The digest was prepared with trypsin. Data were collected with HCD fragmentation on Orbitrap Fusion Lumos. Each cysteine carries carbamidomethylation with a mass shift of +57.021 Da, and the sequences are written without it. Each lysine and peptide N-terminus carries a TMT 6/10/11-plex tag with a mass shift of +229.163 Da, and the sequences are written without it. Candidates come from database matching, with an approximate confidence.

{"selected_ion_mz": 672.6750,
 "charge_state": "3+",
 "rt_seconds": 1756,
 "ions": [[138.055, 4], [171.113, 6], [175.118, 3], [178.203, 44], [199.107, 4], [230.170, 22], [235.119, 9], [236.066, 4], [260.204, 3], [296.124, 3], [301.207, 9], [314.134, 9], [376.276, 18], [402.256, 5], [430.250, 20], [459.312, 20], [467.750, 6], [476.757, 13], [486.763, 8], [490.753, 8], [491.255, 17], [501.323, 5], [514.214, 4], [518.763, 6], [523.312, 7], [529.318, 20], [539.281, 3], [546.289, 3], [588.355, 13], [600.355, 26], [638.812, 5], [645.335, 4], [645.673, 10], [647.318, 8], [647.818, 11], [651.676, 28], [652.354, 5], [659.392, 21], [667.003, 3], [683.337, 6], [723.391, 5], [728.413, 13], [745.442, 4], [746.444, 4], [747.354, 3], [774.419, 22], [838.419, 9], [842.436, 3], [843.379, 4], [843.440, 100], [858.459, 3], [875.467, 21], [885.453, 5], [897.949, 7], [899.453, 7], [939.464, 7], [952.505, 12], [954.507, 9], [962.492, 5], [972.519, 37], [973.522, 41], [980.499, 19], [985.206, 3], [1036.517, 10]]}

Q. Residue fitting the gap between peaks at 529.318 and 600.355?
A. Measured gap 71.037 versus residue mass 71.037: a match to alanine (A).

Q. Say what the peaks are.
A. 376.28 y(1) +K | 523.31 y(2) +M[+15.9949] | 652.35 y(3) +E | 723.39 y(4) +A | 838.42 y(5) +D | 939.46 y(6) +T | 1036.52 y(7) +P | 518.76 y(7)++ | 301.21 b(1) +A | 430.25 b(2) +E | 529.32 b(3) +V | 600.36 b(4) +A | 728.41 b(6) +AG | 843.44 b(7) +D | 980.50 b(8) +H | 490.75 b(8)++ | 539.28 b(9)++ +P | 647.32 b(11)++ +TD | 747.35 b(13)++ +AE | 459.31 y(2)-CH4SO | 588.36 y(3)-CH4SO | 659.39 y(4)-CH4SO | 774.42 y(5)-CH4SO | 875.47 y(6)-CH4SO | 972.52 y(7)-CH4SO | 486.76 y(7)-CH4SO++ | 962.49 b(8)-H2O | 402.26 a(2) | 501.32 a(3) | 952.51 a(8) | 667.00 p-NH3+++ | 171.11 int(VA) | 199.11 int(PT) | 235.12 int(HP) | 296.12 int(PTD-H2O) | 314.13 int(PTD) | 514.21 int(PTDAE) | 230.17 cleaved tag | 647.82 b(11)++ isotope | 973.52 y(7)-CH4SO isotope

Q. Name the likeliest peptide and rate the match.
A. AEVAAGDHPTDAEM[+15.9949]K
How sure: 99%

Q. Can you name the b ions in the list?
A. b1, b2, b3, b4, b6, b7, b8, b9, b11 and b13.

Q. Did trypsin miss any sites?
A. Missed cleavages: none.

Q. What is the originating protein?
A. Peptidyl-prolyl cis-trans isomerase FKBP4 (Fkbp4, P30416), residues 427 to 441.